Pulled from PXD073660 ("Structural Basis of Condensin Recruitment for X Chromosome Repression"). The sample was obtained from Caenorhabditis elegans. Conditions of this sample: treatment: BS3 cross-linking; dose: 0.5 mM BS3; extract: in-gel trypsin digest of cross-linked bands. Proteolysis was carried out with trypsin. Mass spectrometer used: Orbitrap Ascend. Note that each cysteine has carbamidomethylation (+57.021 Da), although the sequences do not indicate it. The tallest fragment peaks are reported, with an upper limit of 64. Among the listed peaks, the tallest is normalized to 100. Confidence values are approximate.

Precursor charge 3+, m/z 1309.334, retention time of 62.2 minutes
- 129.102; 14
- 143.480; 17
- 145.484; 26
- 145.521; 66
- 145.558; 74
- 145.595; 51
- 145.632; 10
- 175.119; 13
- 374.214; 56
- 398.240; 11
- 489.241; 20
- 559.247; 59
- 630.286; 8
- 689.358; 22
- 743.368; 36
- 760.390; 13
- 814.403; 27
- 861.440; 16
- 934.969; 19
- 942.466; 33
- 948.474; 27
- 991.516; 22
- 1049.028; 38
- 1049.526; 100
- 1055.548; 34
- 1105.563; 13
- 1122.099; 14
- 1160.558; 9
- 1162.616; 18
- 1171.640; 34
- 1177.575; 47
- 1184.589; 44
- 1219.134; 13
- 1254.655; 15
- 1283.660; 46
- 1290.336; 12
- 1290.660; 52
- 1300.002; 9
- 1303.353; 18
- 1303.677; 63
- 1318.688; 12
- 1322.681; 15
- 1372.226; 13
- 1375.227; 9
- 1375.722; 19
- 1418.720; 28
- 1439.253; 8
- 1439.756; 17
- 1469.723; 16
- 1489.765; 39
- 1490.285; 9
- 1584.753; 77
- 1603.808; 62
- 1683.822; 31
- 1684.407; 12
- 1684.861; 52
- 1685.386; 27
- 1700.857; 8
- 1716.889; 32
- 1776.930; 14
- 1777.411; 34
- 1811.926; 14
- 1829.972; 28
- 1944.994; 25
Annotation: 175.12: y1 +R; 374.21: y3 +AQ; 489.24: y4 +D; 689.36: y6 +SI; 760.39: y7 +A; 861.44: y8 +T; 948.47: y9 +S; 1049.53: y10 +T; 1177.58: y11 +Q; 1290.66: y12 +L; 1418.72: y13 +Q; 1489.77: y14 +A; 1603.81: y15 +N; 1716.89: y16 +I; 1829.97: y17 +I; 1944.99: y18 +D; 1122.10: y21^2+ +KGI; 1171.64: y22^2+ +V; 1684.41: y32^2+; 1777.41: y34^2+ +AD; 559.25: b5; 630.29: b6 +A; 743.37: b7 +L; 814.40: b8 +A; 942.47: b9 +Q; 1055.55: b10 +L; 1184.59: b11 +E; 1283.66: b12 +V; 1469.72: b14 +GE; 1584.75: b15 +D; 1683.82: b16 +V; 1811.93: b17 +K; 934.97: b18^2+ +G; 991.52: b19^2+ +I; 1049.03: b20^2+ +D; 1105.56: b21^2+ +I; 1219.13: b23^2+ +IN; 1254.66: b24^2+ +A; 1318.69: b25^2+ +Q; 1375.23: b26^2+ +L; 1439.25: b27^2+ +Q; 1776.93: b34^2+; 1160.56: y11-NH3; 1162.62: y22-H2O^2+; 1322.68: b13-H2O; 1303.35: p-H2O^3+; 1303.68: p-NH3^3+; 1375.72: b26^2+ M+1; 1439.76: b27^2+ M+1
Peptide candidates:
#1 RSEADALAQLEVGEDVKGIDIINAQLQTSTASIDAQR: 0.90
Modifications: none | Formula: C164H277N49O62 | Calculated mass: 3925.0029 Da | Explained intensity: 78% | Protein match: Chromosome condensation protein dpy-27 (dpy-27, P48996) | Precursor neutral mass: 3924.980 Da | Order not fixed by the main ion series: R1-E3, A4-D5, G13-E14, S32-I33, A35-Q36